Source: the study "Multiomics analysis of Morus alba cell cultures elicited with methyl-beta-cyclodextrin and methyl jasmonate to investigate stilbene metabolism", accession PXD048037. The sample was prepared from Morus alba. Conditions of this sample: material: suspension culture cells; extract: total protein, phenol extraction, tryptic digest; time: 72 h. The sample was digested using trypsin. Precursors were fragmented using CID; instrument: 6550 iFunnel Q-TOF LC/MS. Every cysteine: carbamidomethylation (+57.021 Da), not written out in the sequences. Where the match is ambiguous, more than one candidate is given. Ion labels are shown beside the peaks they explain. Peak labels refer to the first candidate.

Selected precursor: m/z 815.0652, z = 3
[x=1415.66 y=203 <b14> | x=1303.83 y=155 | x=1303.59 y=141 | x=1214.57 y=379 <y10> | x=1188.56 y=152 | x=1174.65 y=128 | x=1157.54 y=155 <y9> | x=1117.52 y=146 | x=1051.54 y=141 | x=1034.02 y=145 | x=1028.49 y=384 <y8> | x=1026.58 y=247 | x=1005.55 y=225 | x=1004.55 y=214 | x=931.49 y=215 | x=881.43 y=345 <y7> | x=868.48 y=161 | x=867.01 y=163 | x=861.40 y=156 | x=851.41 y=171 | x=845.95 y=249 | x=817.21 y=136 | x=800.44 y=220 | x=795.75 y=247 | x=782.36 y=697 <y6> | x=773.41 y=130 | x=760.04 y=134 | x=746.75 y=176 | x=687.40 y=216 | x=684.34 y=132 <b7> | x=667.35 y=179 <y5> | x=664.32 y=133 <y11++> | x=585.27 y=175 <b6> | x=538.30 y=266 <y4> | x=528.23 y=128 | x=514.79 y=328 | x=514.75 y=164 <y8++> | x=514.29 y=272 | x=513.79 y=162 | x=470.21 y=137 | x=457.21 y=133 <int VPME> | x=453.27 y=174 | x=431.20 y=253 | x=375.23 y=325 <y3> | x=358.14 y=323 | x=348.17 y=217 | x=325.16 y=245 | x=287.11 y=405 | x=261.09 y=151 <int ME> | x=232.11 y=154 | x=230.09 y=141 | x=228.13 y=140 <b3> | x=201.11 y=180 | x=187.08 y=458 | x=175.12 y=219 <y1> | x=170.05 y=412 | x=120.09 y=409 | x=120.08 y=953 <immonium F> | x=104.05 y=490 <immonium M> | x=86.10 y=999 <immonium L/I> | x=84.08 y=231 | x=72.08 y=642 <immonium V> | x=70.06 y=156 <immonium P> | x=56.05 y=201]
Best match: AGVPMEVMGLMLGEFVDEYTVR (0.99)
PTMs: none
Monoisotopic mass: 2442.1633 Da
Error: +4.3 ppm
Matched intensity: 45%
Bonds covered: 13 of 21
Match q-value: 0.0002
Neutral mass: 2442.174 Da